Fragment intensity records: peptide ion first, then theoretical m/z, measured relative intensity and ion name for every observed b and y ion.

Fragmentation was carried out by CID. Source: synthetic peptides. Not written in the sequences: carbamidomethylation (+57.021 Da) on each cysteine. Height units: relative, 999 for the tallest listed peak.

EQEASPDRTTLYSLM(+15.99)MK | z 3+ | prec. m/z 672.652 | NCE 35
```
213.098;7 y3^2
258.108;27 b2
278.153;35 y2
313.156;6 y5^2
387.151;18 b3
394.688;90 y6^2
425.189;156 y3
451.230;71 y7^2
457.204;22 b8^2
458.188;19 b4
501.754;52 y8^2
538.273;134 y4
545.220;47 b5
552.277;32 y9^2
558.252;95 b10^2
614.794;98 b11^2
625.305;299 y5
630.328;84 y10^2
642.273;41 b6
687.841;134 y11^2
696.326;26 b12^2
736.368;999 y12^2
757.300;22 b7
779.884;522 y13^2
788.368;468 y6
796.384;816 b14^2
815.402;233 y14^2
879.924;332 y15^2
901.452;180 y7
935.422;46 b16^2
1002.500;35 y8
1014.449;4 b9
1103.547;11 y9
1115.496;5 b10
1228.580;7 b11
1259.649;2 y10
1374.676;5 y11
1478.676;2 b13
```

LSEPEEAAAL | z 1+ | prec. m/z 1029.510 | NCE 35
```
330.166;27 b3
345.213;1 y4
427.219;109 b4
474.256;22 y5
556.261;32 b5
603.298;1 y6
685.304;94 b6
700.351;446 y7
756.341;251 b7
827.378;517 b8
829.394;101 y8
898.415;999 b9
916.426;27 y9
```

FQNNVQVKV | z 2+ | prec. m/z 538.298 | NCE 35
```
246.181;551 y2
276.134;385 b2
345.250;213 y3
390.177;53 b3
464.764;148 y8^2
473.308;253 y4
479.759;125 b8^2
504.220;102 b4
572.377;118 y5
603.289;229 b5
686.420;139 y6
731.347;156 b6
800.462;999 y7
830.416;532 b7
928.521;16 y8
958.510;17 b8
```

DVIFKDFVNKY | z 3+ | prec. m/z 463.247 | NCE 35
```
182.081;31 y1
215.103;92 b2
262.147;4 y4^2
302.179;1 b5^2
310.176;9 y2
328.187;17 b3
359.692;6 b6^2
393.195;4 y6^2
424.219;37 y3
433.226;17 b7^2
475.255;1 b4
482.761;8 b8^2
523.287;16 y4
530.777;108 y8^2
587.319;999 y9^2
603.350;18 b5
636.853;10 y10^2
670.356;1 y5
718.377;3 b6
785.383;2 y6
865.445;3 b7
913.478;1 y7
964.514;1 b8
1078.557;1 b9
```

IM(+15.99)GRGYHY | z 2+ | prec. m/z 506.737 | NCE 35
```
182.081;36 y1
237.628;1 b4^2
261.127;20 b2
266.139;1 b5^2
270.116;2 y4^2
318.148;3 b3
319.140;82 y2
347.671;3 b6^2
348.167;3 y5^2
376.677;22 y6^2
416.200;999 b7^2
450.195;96 y7^2
482.203;7 y3
531.271;6 b5
539.225;13 y4
694.334;132 b6
695.326;45 y5
752.347;113 y6
831.393;73 b7
899.383;24 y7
```